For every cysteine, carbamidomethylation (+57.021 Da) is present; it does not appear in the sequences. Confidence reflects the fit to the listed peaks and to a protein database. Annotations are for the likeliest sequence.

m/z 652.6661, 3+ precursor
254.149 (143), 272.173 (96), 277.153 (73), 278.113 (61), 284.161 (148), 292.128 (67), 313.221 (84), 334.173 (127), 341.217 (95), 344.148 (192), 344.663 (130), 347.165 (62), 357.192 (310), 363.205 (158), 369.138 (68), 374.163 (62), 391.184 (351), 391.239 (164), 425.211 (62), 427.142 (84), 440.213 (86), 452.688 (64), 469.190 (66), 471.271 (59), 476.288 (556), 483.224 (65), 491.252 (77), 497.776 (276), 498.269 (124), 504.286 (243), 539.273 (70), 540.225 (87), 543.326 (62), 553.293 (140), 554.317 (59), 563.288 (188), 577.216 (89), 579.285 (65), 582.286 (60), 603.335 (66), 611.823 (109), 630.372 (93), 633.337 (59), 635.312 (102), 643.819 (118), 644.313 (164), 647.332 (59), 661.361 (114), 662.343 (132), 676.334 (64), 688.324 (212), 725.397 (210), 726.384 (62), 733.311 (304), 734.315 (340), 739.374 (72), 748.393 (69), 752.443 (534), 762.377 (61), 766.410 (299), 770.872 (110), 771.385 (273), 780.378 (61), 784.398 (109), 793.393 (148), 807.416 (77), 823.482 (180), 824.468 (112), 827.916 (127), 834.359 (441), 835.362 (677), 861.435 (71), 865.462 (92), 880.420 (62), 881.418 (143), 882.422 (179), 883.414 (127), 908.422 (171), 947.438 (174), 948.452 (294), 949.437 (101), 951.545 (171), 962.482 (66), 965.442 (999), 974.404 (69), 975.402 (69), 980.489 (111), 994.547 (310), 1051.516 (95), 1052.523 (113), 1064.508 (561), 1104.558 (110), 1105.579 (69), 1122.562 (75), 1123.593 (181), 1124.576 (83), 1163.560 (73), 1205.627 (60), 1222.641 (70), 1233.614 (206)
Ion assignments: 491.252 [y5], 784.398 [y8], 994.547 [y10], 497.776 [y10++], 1123.593 [y11], 1222.641 [y12], 611.823 [y12++], 661.361 [y13++], 725.397 [y15++], 344.148 [b3], 766.410 [y8-H2O], 1105.579 [y11-H2O], 553.293 [y11-H2O++], 1205.627 [y12-NH3], 882.422 [b18-H2O++]
Suggested sequence: DDLYGAVVEPLGHVSAASR - strong
PTMs: none | Monoisotopic mass: 1954.9749 Da | Error: +0.8 ppm | Backbone bonds with an ion: 8 of 18 | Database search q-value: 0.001 | From protein: histidine kinase (MXAN_0612, Q1DEP3) | Specificity: one end was not made by the enzyme | Order taken from the database: D1-L3, G5-A6, P10-L11, G12-V14, S15-R19

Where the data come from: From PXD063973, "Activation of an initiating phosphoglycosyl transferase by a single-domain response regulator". The specimen is from Myxococcus xanthus DK 1622. Sample details: strain: DK1622 background; material: cells. Digested with trypsin. How were the spectra acquired? On Orbitrap Exploris 480, using HCD.